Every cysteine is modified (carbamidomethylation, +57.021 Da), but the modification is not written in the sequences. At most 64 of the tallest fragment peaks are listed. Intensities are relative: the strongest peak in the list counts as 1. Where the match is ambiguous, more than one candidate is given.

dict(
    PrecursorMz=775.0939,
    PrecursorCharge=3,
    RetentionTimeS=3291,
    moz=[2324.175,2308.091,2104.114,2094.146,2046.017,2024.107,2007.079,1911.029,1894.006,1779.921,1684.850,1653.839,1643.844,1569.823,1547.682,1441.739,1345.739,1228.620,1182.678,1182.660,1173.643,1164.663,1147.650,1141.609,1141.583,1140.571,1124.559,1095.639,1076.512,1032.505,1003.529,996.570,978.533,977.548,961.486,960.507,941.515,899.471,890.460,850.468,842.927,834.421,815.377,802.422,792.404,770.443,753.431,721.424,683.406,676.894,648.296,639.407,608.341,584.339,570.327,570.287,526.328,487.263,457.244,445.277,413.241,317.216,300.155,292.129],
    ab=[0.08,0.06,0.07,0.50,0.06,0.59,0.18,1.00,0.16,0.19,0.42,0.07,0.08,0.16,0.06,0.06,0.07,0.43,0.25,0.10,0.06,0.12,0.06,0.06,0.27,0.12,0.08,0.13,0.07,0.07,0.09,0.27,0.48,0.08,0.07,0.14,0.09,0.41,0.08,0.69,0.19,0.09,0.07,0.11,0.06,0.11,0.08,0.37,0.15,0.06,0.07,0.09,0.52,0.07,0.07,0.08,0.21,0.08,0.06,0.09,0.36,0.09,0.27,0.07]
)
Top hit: DLALLIDKNVSYQELYQVAK (prob. 99%)
Molecular formula: C106H171N25O33
Calculated monoisotopic mass: 2322.2471 Da
Mass error: +5.5 ppm
Intensity explained: 75%
Cleavages seen: 15 of 19
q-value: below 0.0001
Species: Chryseobacterium nematophagum
Precursor neutral mass: 2322.260 Da
Residues the ladder does not order: D1-A3, V18-K20
Peaks accounted for: 1911.029 = y16, 850.468 = y7, 2024.107 = y17, 608.341 = y5, 978.533 = y8, 1228.620 = y10, 1684.850 = y14, 899.471 = y15++, 721.424 = y6, 413.241 = b4, 1141.583 = y9, 996.570 = b9, 300.155 = b3, 1182.678 = b11, 526.328 = b5, 842.927 = y14++, 1779.921 = y15-H2O, 2007.079 = b17, 1894.006 = y16-NH3, 1569.823 = y13, 960.507 = y8-H2O, 1095.639 = b10, 1164.663 = b11-H2O, 445.277 = y4, 317.216 = y3, 639.407 = b6, 834.421 = y14-NH3++, 1124.559 = y9-NH3, 890.460 = y15-H2O++, 961.486 = y8-NH3, 292.129 = internal YQ, 1345.739 = b12, 457.244 = internal DKNV, 1441.739 = y12

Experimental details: organism=Chryseobacterium nematophagum. Experimental condition: material: culture supernatant (secreted proteins); time: overnight culture; extract: TCA precipitation. Cleaved with trypsin. Acquisition instrument: timsTOF HT.